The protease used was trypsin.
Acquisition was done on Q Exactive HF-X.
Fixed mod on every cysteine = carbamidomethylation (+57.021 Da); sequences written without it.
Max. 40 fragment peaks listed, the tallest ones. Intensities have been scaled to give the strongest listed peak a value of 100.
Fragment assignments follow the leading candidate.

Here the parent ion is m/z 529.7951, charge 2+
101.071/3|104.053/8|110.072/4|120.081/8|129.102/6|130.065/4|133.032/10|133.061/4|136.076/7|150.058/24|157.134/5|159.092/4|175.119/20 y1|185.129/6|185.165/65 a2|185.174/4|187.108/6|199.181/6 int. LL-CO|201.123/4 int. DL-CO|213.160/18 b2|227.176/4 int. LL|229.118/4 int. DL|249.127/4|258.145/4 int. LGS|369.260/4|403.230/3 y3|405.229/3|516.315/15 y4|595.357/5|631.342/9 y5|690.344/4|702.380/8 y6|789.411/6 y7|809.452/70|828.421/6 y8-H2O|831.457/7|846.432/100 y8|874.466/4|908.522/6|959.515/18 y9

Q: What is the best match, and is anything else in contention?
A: VLGSADLLDR (very high, 99%)

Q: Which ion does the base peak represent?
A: The annotation at m/z 846.432 is y8, which stands for the last 8 residues (GSADLLDR), charge 1+.